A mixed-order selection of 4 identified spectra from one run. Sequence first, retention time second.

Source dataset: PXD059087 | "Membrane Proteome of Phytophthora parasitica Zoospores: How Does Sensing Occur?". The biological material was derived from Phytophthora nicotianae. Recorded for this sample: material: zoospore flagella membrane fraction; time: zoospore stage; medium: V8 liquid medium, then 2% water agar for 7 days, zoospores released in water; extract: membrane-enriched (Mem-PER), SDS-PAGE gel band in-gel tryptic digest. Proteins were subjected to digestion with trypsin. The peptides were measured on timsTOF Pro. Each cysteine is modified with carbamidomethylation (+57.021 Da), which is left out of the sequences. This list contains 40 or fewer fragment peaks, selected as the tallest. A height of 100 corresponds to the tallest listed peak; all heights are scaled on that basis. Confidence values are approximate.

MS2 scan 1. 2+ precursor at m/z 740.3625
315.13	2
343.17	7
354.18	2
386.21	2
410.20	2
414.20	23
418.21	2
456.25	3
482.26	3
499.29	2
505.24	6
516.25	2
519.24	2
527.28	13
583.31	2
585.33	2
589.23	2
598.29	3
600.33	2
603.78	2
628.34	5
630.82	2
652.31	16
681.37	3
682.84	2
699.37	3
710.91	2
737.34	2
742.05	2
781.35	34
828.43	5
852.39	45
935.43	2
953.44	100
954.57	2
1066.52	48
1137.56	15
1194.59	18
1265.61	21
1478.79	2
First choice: DVAGAITAEFSGDAR - near certain
Peak assignments:
ion	m/z
y9	953.44
y10	1066.52
y8	852.39
y7	781.35
b5	414.20
y13	1265.61
y12	1194.59
y6	652.31
y11	1137.56
b6	527.28
b4	343.17
y5	505.24
b7	628.34
b8	699.37
y9-H2O	935.43
y4	418.21
a6	499.29
a5	386.21
y14 2+	682.84
Retention time: 32.2 min

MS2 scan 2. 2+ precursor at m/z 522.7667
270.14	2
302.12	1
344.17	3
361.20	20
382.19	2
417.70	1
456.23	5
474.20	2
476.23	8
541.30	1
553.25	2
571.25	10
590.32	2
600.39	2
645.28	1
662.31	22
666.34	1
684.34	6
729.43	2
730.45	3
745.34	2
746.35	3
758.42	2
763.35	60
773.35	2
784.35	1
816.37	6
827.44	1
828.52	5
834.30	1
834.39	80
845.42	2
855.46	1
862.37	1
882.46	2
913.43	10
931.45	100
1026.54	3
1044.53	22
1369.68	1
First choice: LPATWDWR - near certain
Peak assignments:
ion	m/z
y7	931.45
y6	834.39
y5	763.35
y4	662.31
parent	1044.53
y2	361.20
y7-H2O	913.43
int PATWD	571.25
y3	476.23
y6-H2O	816.37
b6	684.34
y2-NH3	344.17
int ATWD	474.20
y5-H2O	745.34
y6 2+	417.70
y4-NH3	645.28
Retention time: 29.1 min

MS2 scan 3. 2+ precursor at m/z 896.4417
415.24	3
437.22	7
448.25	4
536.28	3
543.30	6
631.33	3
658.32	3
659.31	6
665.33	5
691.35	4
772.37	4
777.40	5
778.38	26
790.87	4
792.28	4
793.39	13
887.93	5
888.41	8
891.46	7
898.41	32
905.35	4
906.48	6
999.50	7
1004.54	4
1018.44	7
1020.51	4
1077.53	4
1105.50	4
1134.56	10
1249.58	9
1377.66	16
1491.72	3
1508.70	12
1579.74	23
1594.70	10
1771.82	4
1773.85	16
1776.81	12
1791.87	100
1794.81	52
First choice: VIAMQN[+0.9840]GGNIQEVFDR - near certain
Peak assignments:
ion	m/z
parent	1791.87
y14	1579.74
y12	1377.66
y6	793.39
y13	1508.70
y10	1134.56
y11	1249.58
b10	999.50
y3	437.22
y7	906.48
b5	543.30
y5	665.33
parent-NH3 2+	887.93
y8	1020.51
y9	1077.53
b8	772.37
b6	658.32
y4	536.28
b4	415.24
Retention time: 31.4 min

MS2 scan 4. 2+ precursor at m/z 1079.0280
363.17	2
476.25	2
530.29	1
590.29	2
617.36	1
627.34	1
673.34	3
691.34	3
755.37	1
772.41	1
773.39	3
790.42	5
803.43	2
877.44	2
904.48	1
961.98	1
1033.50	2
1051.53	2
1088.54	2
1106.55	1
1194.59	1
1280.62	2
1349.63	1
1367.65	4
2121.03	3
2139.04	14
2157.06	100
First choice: YAQLNTVSSSW[+15.9949]TDATLQQK - very likely
Peak assignments:
ion	m/z
parent	2157.06
b7	790.42
y12	1367.65
b7-NH3	773.39
b6-H2O	673.34
b6	691.34
b4	476.25
y9-H2O	1088.54
b10-H2O	1033.50
b3	363.17
b5	590.29
y7	803.43
b8	877.44
y11	1280.62
b10	1051.53
y8	904.48
y17 2+	961.98
b7-H2O	772.41
y5	617.36
y9	1106.55
y12-H2O	1349.63
Retention time: 26.4 min